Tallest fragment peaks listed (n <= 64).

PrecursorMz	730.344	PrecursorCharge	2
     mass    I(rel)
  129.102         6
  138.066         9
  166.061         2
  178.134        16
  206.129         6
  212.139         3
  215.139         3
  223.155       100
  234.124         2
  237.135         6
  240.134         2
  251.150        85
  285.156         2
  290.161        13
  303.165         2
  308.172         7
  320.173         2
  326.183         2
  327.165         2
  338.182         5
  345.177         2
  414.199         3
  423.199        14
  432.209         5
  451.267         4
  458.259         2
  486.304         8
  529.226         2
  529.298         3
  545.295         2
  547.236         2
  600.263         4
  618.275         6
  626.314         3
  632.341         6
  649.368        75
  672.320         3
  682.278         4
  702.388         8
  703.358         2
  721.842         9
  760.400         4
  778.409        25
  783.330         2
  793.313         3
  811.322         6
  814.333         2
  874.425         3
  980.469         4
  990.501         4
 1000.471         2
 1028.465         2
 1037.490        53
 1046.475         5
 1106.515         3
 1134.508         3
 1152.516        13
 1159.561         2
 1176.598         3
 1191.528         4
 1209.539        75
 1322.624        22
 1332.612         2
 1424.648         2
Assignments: 215.139 (internal-TL), 223.155 (a2), 251.150 (b2), 290.161 (b3-18), 308.172 (b3), 423.199 (b4), 632.341 (y5-17), 649.368 (y5), 682.278 (b7), 760.400 (y6-18), 778.409 (y6), 783.330 (a8), 793.313 (b8-18), 811.322 (b8), 980.469 (y8), 1037.490 (y9), 1046.475 (b10-18), 1134.508 (y10-18), 1152.516 (y10), 1191.528 (y11-18), 1209.539 (y11), 1322.624 (y12)
Plausible peptides:
#1 HLGN[+0.9840]GSDEPRTLY (98%)
Elemental formula: C62H94N18O23 | Calculated mass: 1458.6739 Da | Share of listed intensity explained: 76% | Bond coverage: 7 of 12 | Protein's organism: Caenorhabditis elegans | Neutral mass: 1458.673 Da

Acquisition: Taxonomy: Caenorhabditis elegans. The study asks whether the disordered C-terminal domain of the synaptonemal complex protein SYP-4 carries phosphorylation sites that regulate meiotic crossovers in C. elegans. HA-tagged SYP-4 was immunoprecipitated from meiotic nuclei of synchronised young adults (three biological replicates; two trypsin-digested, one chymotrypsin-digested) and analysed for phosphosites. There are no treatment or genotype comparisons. Protein digestion was performed with chymotrypsin.